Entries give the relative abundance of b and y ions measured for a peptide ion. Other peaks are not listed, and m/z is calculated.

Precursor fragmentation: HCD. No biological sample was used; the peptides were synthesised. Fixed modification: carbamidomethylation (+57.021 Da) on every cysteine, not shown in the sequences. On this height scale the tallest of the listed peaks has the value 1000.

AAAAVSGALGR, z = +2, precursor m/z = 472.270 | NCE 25
> (143.08, 205) b2+
> (175.12, 13) y1+
> (214.12, 316) b3+
> (232.14, 41) y2+
> (285.16, 378) b4+
> (330.20, 55) y7++
> (345.22, 37) y3+
> (365.71, 16) y8++
> (384.22, 168) b5+
> (401.23, 65) y9++
> (416.26, 41) y4+
> (436.75, 13) y10++
> (471.26, 41) b6+
> (473.28, 301) y5+
> (528.28, 8) b7+
> (560.32, 1000) y6+
> (599.31, 10) b8+
> (659.38, 503) y7+
> (712.40, 9) b9+
> (730.42, 267) y8+
> (801.46, 203) y9+
> (872.49, 8) y10+

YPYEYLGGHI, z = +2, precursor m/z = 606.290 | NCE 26
> (132.10, 8) y1+
> (261.12, 229) b2+
> (269.16, 71) y2+
> (326.18, 38) y3+
> (383.20, 128) y4+
> (424.19, 53) b3+
> (476.23, 58) y8++
> (496.29, 109) y5+
> (524.76, 1000) y9++
> (540.74, 197) b9++
> (553.23, 87) b4+
> (659.35, 217) y6+
> (716.29, 24) b5+
> (788.39, 237) y7+
> (829.38, 20) b6+
> (943.42, 58) b8+
> (951.46, 457) y8+
> (1048.51, 169) y9+
> (1080.48, 31) b9+

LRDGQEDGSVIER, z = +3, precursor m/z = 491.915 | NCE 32
> (175.12, 258) y1+
> (209.13, 32) y3++
> (221.62, 4) b4++
> (258.66, 41) y4++
> (270.19, 97) b2+
> (285.65, 47) b5++
> (302.18, 8) y5++
> (304.16, 251) y2+
> (350.17, 34) b6++
> (385.22, 40) b3+
> (407.69, 23) b7++
> (417.25, 1000) y3+
> (436.20, 9) b8++
> (442.24, 103) b4+
> (516.31, 497) y4+
> (570.30, 475) b5+
> (603.35, 219) y5+
> (660.37, 474) y6+
> (680.83, 15) y12++
> (699.34, 159) b6+
> (775.39, 234) y7+
> (814.37, 120) b7+
> (871.39, 86) b8+
> (904.44, 57) y8+
> (958.42, 80) b9+
> (1057.49, 19) b10+

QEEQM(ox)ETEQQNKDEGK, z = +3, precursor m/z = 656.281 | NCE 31
> (147.11, 190) y1+
> (204.13, 672) y2+
> (258.11, 395) b2+
> (333.18, 477) y3+
> (345.67, 53) y6++
> (387.15, 256) b3+
> (448.20, 222) y4+
> (473.73, 199) y8++
> (538.25, 287) y9++
> (576.30, 140) y5+
> (588.78, 727) y10++
> (653.30, 965) y11++
> (690.34, 285) y6+
> (726.82, 1000) y12++
> (790.85, 271) y13++
> (818.40, 178) y7+
> (855.37, 435) y14++
> (910.87, 156) b15++
> (919.89, 76) y15++
> (946.46, 74) y8+
> (1075.50, 79) y9+
> (1176.55, 53) y10+
> (1452.63, 50) y12+

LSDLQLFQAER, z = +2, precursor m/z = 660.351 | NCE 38
> (175.12, 1000) y1+
> (201.12, 665) b2+
> (304.16, 84) y2+
> (316.15, 594) b3+
> (375.20, 169) y3+
> (429.23, 118) b4+
> (503.26, 156) y4+
> (650.33, 697) y5+
> (763.41, 800) y6+
> (891.47, 634) y7+
> (1004.55, 234) y8+
> (1119.58, 255) y9+
> (1206.61, 180) y10+